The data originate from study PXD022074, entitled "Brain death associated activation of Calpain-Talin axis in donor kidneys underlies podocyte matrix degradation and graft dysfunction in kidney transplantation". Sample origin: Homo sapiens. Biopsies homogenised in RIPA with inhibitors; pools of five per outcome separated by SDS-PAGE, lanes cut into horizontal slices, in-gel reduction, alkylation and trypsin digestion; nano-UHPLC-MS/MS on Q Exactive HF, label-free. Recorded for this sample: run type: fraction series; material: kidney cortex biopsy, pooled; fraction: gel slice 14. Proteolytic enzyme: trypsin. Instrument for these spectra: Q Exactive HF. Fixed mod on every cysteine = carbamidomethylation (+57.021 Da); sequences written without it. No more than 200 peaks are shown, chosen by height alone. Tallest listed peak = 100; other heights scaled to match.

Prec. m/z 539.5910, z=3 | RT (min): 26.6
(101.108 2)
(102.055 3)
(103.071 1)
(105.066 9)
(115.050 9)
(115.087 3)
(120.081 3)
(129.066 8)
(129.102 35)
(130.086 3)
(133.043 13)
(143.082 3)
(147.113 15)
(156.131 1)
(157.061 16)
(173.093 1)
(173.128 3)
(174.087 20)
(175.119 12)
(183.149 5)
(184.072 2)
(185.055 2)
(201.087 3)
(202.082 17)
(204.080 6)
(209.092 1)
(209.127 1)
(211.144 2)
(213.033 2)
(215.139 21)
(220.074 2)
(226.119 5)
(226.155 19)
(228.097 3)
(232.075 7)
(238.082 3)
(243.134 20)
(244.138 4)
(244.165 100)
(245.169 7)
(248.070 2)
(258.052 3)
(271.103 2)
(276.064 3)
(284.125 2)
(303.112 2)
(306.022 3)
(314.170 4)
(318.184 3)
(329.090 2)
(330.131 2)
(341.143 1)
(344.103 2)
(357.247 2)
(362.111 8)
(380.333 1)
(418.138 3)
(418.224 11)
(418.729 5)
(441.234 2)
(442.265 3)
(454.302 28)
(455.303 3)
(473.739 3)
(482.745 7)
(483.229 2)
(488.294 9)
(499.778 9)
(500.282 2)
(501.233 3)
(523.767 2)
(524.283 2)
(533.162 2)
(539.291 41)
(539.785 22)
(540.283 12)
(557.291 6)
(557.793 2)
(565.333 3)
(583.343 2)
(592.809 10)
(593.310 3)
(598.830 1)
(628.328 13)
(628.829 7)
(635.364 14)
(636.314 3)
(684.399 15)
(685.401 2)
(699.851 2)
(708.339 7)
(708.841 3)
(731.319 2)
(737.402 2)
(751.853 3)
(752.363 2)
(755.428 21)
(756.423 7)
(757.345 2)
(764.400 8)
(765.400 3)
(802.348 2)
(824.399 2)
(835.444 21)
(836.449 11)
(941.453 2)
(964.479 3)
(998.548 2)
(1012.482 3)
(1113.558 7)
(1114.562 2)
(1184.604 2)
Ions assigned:
y1	147.113
y2	244.165
y3	357.247
y4	454.302
y5	583.343
y6	684.399
y7	755.428
y8^2	442.265
y9	998.548
y9^2	499.778
y10^2	557.291
y11	1184.604
y11^2	592.809
y12^2	628.328
y13^2	708.339
y14^2	751.853
b2	202.082
b3	362.111
y1-H2O	129.102
y1-NH3	130.086
y2-H2O	226.155
y5-H2O	565.333
b2-H2O	184.072
b2-NH3	185.055
b3-H2O	344.103
a2	174.087
int. AA-CO	115.087
int. AA	143.082
int. AT	173.093
int. PL-CO	183.149
int. CA-CO	204.080
int. PL	211.144
int. SC-CO	220.074
int. CA	232.075
int. SC	248.070
int. CAA	303.112
int. CAAD	418.138
int. TEPL	441.234
imm(K)	101.108
imm(E)	102.055
imm(C(cam))	133.043
y2 13C	245.169
y4 13C	455.303
y9^2 13C	500.282
y10^2 13C	557.793
y11^2 13C	593.310
y12^2 13C	628.829
y6 13C	685.401
y13^2 13C	708.841
First choice: NSCAADDKATEPLPK
Conf.: 0.99
Molecular formula: C66H109N19O26S; Theoretical neutral mass: 1615.7512 Da; Precursor error: -0.0 ppm; Backbone bonds with an ion: 14 of 14; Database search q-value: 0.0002; Protein match: Glycine amidinotransferase, mitochondrial (GATM, P50440); Protein's organism: Homo sapiens; Precursor neutral mass: 1615.751 Da